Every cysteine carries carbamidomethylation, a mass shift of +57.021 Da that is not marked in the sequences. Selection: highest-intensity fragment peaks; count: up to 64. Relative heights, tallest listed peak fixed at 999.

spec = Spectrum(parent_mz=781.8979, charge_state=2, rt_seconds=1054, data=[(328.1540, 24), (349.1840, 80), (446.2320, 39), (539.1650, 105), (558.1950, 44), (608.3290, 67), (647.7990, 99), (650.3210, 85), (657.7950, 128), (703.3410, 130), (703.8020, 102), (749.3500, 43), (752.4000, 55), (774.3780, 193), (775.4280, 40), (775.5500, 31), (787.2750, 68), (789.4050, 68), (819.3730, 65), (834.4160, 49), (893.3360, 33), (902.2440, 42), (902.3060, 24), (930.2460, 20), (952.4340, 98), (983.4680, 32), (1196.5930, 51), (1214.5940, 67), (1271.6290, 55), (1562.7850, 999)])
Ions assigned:
ion	m/z
b3	349.1840
b4	446.2320
b13-H2O++	650.3210
y7	703.3410
y8	774.3780
b7	789.4050
y12-H2O	1196.5930
y12	1214.5940
Interpretation: YGKPETLAAADEAAR
Confidence in the match: fairly confident
Close rivals: none
PTMs: none
Precursor error: +4.9 ppm
Matched intensity: 24%
Cleavages seen: 4 of 14
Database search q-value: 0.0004
Protein's organism: Chlamydomonas reinhardtii
Precursor neutral mass: 1561.781 Da
Order not fixed by the main ion series: Y1-K3, E5-L7, A9-R15

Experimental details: Sample: Chlamydomonas reinhardtii. Sample conditions: material: purified mitochondria; extract: immunoprecipitation eluate. Protease for the digest: trypsin. The instrument used was Q Exactive.